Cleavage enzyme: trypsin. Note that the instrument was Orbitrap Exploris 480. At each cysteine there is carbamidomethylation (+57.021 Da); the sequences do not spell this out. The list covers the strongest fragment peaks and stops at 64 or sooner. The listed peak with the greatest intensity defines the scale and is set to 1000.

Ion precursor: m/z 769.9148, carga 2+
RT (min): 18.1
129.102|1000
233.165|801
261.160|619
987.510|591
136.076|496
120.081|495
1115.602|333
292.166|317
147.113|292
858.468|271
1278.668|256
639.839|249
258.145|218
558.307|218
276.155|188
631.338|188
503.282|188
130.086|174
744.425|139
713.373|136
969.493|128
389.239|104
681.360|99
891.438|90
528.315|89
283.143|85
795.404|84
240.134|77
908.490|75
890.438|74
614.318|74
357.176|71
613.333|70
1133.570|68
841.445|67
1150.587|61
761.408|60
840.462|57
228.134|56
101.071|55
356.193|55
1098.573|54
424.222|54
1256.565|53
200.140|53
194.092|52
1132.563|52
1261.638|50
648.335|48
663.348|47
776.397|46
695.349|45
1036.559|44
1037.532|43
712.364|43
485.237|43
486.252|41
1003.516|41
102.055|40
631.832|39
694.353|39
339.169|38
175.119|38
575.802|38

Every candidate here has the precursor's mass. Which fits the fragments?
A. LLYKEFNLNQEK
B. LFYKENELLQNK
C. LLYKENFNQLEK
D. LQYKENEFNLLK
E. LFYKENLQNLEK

The answer is E, LFYKENLQNLEK. b and y ions matched in the spectrum: 5 for A, 15 for B, 9 for C, 3 for D and 20 for E.

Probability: 99%
Ion assignments:
y(1)-H2O	129.102
a(2)	233.165
b(2)	261.160
y(8)	987.510
Imm-Y	136.076
Imm-F	120.081
y(9)	1115.602
internal-YK	292.166
y(1)	147.113
y(7)	858.468
y(10)	1278.668
y(10)(2+)	639.839
y(2)-H2O	258.145
y(9)(2+)	558.307
y(2)	276.155
y(5)	631.338
y(4)	503.282
y(1)-NH3	130.086
y(6)	744.425
y(11)(2+)	713.373
y(8)-H2O	969.493
y(3)	389.239
b(5)	681.360
b(6)	795.404
b(7)	908.490
y(5)-NH3	614.318
internal-ENL	357.176
y(5)-H2O	613.333
b(9)-NH3	1133.570
y(7)-NH3	841.445
b(9)	1150.587
precursor-NH3(2+)	761.408
y(7)-H2O	840.462
internal-NL	228.134
Imm-Q	101.071
internal-NLQ	356.193
y(9)-NH3	1098.573
b(3)	424.222
internal-NL-CO	200.140
y(10)-NH3	1261.638
b(5)-H2O	663.348
internal-ENLQ	485.237
y(4)-NH3	486.252
Imm-E	102.055
internal-ENL-H2O	339.169
b(9)(2+)	575.802